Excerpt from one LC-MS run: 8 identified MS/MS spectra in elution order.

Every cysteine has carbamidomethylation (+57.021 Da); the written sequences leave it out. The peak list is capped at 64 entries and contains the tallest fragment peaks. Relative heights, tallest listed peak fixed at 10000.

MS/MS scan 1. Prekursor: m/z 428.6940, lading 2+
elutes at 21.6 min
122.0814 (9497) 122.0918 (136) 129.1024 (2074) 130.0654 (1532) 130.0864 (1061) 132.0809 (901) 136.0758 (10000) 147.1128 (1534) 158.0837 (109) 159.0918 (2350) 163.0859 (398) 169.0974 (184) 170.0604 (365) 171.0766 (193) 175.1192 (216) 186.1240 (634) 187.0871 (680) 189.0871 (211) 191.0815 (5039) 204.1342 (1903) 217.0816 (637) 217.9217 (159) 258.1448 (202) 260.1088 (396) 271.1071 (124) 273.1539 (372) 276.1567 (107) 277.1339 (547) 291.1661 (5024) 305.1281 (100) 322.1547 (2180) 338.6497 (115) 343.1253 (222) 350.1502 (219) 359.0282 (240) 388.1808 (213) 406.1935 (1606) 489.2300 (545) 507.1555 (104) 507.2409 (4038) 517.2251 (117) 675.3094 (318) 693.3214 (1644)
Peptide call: YWTDSGK
P(correct): 99%
Mods: none | Calculated monoisotopic mass: 855.3763 Da | Taxon: Mus musculus | Specificity: one end was not made by the enzyme
Ion assignments:
136.0758 imm. Y
291.1661 y3+
507.2409 y5+
159.0918 imm. W
322.1547 a2+
129.1024 y1-H2O+
204.1342 y2+
693.3214 y6+
406.1935 y4+
147.1128 y1+
130.0864 y1-NH3+
217.0816 internal TD
186.1240 y2-H2O+
489.2300 y5-H2O+
273.1539 y3-H2O+
675.3094 y6-H2O+
350.1502 b2+
388.1808 y4-H2O+
189.0871 internal TD-CO
338.6497 y6-NH3++

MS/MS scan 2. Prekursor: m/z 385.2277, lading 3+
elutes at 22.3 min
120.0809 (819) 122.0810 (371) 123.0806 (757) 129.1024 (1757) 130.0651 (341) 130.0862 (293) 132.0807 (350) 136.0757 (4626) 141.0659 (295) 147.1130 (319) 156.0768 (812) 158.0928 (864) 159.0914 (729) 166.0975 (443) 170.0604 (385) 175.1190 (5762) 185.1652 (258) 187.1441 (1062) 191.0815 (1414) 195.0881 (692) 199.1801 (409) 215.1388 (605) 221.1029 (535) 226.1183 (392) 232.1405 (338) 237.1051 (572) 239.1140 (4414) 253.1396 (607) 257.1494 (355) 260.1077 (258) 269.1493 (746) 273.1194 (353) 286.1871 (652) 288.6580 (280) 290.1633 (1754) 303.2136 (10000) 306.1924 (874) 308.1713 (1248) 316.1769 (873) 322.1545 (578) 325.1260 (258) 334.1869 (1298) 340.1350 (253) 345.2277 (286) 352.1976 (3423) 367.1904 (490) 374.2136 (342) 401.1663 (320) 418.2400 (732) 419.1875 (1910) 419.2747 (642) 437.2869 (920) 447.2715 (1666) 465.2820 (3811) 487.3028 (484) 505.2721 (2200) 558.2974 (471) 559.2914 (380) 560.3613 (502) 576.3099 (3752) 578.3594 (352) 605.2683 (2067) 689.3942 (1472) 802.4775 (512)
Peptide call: HTIILASDKR
P(correct): 99%
Mods: none | Calculated monoisotopic mass: 1152.6615 Da | Specificity: one end was not made by the enzyme
Ion assignments:
303.2136 y2+
175.1190 y1+
239.1140 b2+
465.2820 b4+
576.3099 y5+
352.1976 b3+
505.2721 y4+
447.2715 b4-H2O+
689.3942 y6+
334.1869 b3-H2O+
187.1441 internal TI-CO
437.2869 a4+
158.0928 y1-NH3+
418.2400 y3+
286.1871 y2-NH3+
253.1396 y4++
215.1388 internal TI
221.1029 b2-H2O+
802.4775 y7+
558.2974 y5-H2O+
288.6580 y5++

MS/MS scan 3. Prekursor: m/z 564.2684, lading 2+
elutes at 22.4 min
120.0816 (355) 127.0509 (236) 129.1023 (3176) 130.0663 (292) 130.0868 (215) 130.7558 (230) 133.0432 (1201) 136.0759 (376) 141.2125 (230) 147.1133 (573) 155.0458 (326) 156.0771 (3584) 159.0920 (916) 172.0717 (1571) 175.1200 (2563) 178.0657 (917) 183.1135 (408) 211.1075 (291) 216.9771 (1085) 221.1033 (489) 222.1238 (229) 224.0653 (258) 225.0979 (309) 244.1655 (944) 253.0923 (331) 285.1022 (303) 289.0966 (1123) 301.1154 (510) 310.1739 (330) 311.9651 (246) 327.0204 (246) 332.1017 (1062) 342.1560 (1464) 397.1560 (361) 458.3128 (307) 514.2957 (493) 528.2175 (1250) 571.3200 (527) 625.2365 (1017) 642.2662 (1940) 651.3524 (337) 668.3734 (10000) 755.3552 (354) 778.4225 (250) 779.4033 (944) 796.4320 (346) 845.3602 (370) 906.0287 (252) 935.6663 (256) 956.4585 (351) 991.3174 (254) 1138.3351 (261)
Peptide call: GNCQPGPLER
P(correct): 99%
Mods: only the fixed ones | Calculated monoisotopic mass: 1126.5189 Da | Taxon: Mus musculus | Specificity: one end was not made by the enzyme
Ion assignments:
668.3734 y6+
175.1200 y1+
172.0717 b2+
133.0432 imm. C(cam)
289.0966 internal CQ
332.1017 b3+
779.4033 y7-NH3+
571.3200 y5+
514.2957 y4+
956.4585 y8+
796.4320 y7+
651.3524 y6-NH3+
155.0458 b2-NH3+
778.4225 y7-H2O+

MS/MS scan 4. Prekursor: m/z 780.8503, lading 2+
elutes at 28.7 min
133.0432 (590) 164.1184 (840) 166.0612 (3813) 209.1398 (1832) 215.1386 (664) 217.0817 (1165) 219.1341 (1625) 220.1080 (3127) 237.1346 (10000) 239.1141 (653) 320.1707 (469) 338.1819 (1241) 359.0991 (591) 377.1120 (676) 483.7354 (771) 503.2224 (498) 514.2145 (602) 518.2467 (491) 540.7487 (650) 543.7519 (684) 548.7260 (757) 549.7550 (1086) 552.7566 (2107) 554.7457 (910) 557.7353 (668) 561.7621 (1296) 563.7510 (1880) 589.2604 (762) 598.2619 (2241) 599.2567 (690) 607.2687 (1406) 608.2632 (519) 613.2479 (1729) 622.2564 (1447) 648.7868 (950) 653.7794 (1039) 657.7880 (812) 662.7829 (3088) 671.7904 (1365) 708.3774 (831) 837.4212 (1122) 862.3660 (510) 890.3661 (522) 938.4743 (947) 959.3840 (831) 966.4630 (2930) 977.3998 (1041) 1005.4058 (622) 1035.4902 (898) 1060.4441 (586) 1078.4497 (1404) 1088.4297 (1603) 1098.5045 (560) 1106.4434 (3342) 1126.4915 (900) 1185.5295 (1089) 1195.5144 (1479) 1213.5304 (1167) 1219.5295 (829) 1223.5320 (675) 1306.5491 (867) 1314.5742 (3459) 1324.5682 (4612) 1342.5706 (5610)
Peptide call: VHTVRDEECSELS
P(correct): 99%
Mods: only the fixed ones | Calculated monoisotopic mass: 1559.6886 Da | Specificity: one end was not made by the enzyme
Ion assignments:
237.1346 b2+
1342.5706 b11+
1324.5682 y11+
1314.5742 a11+
1106.4434 y9-H2O+
662.7829 y11++
966.4630 b8+
598.2619 b10-H2O++
563.7510 b9++
209.1398 a2+
219.1341 y2+
1195.5144 b10-H2O+
607.2687 b10++
671.7904 b11++
338.1819 b3+
1213.5304 b10+
217.0817 internal SE
837.4212 b7+
1185.5295 a10+
653.7794 y11-H2O++
938.4743 a8+
554.7457 b9-H2O++
1126.4915 b9+
1306.5491 y11-H2O+
708.3774 b6+
483.7354 b8++
377.1120 internal ECS
1223.5320 y10+
239.1141 internal HT
359.0991 internal ECS-H2O
133.0432 imm. C(cam)
1098.5045 a9+
320.1707 b3-H2O+

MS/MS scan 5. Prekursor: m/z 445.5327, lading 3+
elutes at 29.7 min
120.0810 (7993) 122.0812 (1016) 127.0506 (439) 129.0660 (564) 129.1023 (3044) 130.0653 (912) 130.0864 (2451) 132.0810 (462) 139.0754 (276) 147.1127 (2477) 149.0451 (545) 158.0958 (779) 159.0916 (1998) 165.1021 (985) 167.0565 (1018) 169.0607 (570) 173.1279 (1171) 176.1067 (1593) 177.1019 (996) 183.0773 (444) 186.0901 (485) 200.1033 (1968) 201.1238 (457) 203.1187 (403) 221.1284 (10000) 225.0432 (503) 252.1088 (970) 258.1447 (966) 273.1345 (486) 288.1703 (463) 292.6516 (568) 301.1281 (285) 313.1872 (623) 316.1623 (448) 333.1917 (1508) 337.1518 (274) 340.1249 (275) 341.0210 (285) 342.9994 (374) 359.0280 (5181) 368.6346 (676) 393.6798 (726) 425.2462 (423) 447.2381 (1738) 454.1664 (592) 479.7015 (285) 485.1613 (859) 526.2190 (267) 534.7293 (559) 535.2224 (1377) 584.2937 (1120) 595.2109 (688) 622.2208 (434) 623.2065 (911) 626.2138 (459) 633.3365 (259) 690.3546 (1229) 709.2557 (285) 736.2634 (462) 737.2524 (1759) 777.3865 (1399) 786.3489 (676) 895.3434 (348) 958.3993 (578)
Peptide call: TFQGDSDHNWK
P(correct): 90%
Mods: none | Calculated monoisotopic mass: 1333.5687 Da | Taxon: Mus musculus | Specificity: one end was not made by the enzyme
Ion assignments:
221.1284 a2+
120.0810 imm. F
129.1023 y1-H2O+
147.1127 y1+
130.0864 y1-NH3+
159.0916 imm. W
447.2381 y3+
333.1917 y2+
535.2224 y9-NH3++
584.2937 y4+
252.1088 internal HN
393.6798 y6++
786.3489 y6+
454.1664 internal SDHN
958.3993 y8+
292.6516 y4++
534.7293 y9-H2O++
273.1345 internal NW-CO
316.1623 y2-NH3+
479.7015 y8++
301.1281 internal NW
340.1249 internal SDH

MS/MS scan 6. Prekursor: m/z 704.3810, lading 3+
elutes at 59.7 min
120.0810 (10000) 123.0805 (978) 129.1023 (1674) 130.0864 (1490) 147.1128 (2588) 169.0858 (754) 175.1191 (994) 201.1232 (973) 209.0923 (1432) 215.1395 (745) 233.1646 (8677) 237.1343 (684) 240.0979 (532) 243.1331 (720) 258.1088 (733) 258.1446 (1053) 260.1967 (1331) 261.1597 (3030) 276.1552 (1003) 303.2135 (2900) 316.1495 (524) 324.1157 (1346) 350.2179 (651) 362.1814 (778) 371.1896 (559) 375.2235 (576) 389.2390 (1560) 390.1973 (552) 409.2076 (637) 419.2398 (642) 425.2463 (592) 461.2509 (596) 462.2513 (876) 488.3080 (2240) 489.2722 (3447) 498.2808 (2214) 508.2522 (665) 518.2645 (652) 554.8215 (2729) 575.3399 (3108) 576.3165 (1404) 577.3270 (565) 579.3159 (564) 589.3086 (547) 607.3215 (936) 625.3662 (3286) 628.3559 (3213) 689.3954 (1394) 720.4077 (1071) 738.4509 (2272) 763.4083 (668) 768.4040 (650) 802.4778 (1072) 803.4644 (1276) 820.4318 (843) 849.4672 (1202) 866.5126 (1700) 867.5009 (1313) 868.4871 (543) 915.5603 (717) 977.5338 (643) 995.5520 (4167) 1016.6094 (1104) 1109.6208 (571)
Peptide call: VEKIN(deam)GEWHTIILASDKR as its M+1 isotope
P(correct): 85%
Also possible: VEKINGEWHTIILASDKR as its M+2 isotope (5%)
Deamidation and a 13C precursor both add about 1 Da.
Mods: deamidation on N5 | Calculated monoisotopic mass: 2109.1219 Da
Ion assignments under the best match:
303.2135 y2+
689.3954 y6+
1016.6094 y9+
802.4778 y7+
175.1191 y1+
201.1232 a2+
915.5603 y8+
763.4083 y13++

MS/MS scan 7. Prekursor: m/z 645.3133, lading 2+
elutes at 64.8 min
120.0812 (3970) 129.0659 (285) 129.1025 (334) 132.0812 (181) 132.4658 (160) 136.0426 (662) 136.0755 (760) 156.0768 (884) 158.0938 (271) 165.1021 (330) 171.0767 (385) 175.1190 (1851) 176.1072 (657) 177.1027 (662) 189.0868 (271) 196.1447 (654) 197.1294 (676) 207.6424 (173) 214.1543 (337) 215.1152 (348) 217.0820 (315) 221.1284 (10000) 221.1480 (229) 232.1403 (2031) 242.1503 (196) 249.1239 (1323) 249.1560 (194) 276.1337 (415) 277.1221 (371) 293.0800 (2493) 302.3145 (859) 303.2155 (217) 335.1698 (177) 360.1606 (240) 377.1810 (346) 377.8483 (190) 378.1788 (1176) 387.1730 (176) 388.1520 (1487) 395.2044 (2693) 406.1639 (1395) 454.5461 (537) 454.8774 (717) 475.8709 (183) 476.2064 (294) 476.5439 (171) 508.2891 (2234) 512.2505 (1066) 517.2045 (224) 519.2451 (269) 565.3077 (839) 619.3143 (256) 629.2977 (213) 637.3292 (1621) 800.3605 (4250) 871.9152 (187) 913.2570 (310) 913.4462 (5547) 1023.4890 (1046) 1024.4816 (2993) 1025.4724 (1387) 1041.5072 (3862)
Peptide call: TFQLM(diox)ELYGR
P(correct): 90%
Mods: dioxidation on M5 | Calculated monoisotopic mass: 1288.6122 Da
Ion assignments:
221.1284 a2+
913.4462 y7+
800.3605 y6+
120.0812 imm. F
1041.5072 y8+
1024.4816 y8-NH3+
395.2044 y3+
293.0800 internal M(diox)E
508.2891 y4+
232.1403 y2+
175.1190 y1+
637.3292 y5+
388.1520 internal LM(diox)E-H2O
406.1639 internal LM(diox)E
249.1239 b2+
378.1788 y3-NH3+
512.2505 y8-H2O++
1023.4890 y8-H2O+
136.0755 imm. Y
276.1337 internal FQ
277.1221 internal LM(diox)
215.1152 y2-NH3+
377.1810 b3+
214.1543 internal QL-CO
158.0938 y1-NH3+
519.2451 internal LM(diox)EL
619.3143 y5-H2O+
242.1503 internal QL

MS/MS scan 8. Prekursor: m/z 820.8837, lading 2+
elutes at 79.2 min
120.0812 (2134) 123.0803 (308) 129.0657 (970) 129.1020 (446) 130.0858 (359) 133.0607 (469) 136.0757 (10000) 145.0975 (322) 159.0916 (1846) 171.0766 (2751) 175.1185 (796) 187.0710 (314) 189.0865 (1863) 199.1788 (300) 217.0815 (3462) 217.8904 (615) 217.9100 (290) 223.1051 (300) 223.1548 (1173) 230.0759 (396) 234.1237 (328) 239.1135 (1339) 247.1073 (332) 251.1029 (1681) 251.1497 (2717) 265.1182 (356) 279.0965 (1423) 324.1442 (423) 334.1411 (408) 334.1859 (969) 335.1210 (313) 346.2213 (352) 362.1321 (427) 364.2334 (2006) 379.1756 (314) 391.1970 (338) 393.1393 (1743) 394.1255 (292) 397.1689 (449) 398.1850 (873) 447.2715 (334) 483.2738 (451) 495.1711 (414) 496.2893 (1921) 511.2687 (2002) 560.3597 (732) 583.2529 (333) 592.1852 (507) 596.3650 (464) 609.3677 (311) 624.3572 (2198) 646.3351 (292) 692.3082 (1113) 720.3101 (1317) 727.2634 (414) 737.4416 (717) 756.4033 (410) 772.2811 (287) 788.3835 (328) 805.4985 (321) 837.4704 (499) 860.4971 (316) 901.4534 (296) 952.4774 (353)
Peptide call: TDYDNYIM(ox)IHLIN
P(correct): 99%
Mods: oxidation on M8 | Calculated monoisotopic mass: 1639.7552 Da | Specificity: one end was not made by the enzyme
Ion assignments:
136.0757 imm. Y
217.0815 b2+
364.2334 internal IHL
511.2687 internal IM(ox)IH
496.2893 y4+
189.0865 a2+
393.1393 internal YDN
398.1850 internal M(ox)IH
592.1852 b5-NH3+
133.0607 y1+
362.1321 b3-H2O+
495.1711 b4+
756.4033 y6+
391.1970 internal NYI
609.3677 y5+
394.1255 internal DYD
772.2811 b6+

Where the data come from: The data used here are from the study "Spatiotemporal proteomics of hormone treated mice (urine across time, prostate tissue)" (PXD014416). The sample originates from Mus musculus. Conditions of this sample: material: urine; treatment: untreated (before hormone pellet); time: 0 weeks. Enzyme used for proteolysis: trypsin. Spectra from Q Exactive, fragmentation method HCD.